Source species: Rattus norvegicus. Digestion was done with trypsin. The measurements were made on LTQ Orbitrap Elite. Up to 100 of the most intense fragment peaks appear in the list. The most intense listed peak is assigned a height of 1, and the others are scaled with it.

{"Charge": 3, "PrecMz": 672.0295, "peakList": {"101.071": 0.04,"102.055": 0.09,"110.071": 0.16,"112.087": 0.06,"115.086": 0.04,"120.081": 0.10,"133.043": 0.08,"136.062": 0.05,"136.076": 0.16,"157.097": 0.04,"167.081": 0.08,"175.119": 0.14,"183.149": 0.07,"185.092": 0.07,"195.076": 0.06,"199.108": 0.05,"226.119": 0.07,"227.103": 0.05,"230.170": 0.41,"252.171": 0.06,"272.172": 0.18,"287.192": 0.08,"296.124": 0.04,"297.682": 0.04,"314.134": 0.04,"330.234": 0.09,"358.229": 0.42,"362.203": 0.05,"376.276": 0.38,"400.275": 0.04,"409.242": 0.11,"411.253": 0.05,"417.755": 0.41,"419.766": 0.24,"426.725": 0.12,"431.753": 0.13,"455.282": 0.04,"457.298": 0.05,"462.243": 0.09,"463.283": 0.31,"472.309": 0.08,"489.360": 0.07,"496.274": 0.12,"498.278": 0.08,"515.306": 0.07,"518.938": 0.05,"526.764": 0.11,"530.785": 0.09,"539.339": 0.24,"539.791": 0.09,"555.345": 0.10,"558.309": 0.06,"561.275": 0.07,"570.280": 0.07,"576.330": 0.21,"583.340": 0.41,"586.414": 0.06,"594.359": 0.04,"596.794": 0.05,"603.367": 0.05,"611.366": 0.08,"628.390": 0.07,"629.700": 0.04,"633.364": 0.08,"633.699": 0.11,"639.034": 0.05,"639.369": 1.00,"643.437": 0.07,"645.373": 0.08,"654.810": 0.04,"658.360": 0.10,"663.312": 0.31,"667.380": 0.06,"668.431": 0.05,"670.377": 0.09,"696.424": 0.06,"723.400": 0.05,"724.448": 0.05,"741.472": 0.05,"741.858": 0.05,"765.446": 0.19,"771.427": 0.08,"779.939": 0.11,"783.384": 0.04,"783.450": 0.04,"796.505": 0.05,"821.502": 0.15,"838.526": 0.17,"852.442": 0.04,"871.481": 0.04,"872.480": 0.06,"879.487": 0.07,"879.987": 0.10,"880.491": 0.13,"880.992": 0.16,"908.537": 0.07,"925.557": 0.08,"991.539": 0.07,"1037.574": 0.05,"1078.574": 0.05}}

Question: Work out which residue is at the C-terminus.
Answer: Residue: arginine (R).

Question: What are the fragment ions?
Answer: 175.119 y1 +R; 272.172 y2 +P; 515.306 y4 +SR; 628.390 y5 +L; 741.472 y6 +L; 838.526 y7 +P; 419.766 y7++; 925.557 y8 +S; 463.283 y8++; 576.330 y10++ +PE; 287.192 b1 +[TMT6plex]-G; 358.229 b2 +A; 455.282 b3 +P; 583.340 b4 +Q; 696.424 b5 +L; 498.278 y4-NH3; 611.366 y5-NH3; 724.448 y6-NH3; 821.502 y7-NH3; 908.537 y8-NH3; 1037.574 y9-NH3; 667.380 y12-H3PO4++; 779.939 y14-H3PO4++; 765.446 b6-H3PO4; 991.539 b8-H3PO4; 1078.574 b9-H3PO4; 330.234 a2; 555.345 a4; 668.431 a5; 639.369 precursor-H3PO4+++; 157.097 SP-CO internal; 167.081 SP-H2O internal; 185.092 SP internal; 199.108 PE-CO internal; 226.119 PQ internal; 227.103 PE internal; 296.124 PES-H2O internal; 314.134 PES internal; 101.071 imm(Q); 102.055 imm(E); 112.087 imm(R-NH3); 230.170 whole tag

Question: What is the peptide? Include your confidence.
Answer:
1) [TMT6plex]-GAPQLS[Phospho]PESPLLSRPR - 0.99

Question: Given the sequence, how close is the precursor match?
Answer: theoretical_mz=672.0277; error=+2.7 ppm.

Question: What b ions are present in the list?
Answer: b1, b2, b3, b4 and b5.

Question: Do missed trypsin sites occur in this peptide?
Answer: The peptide contains none.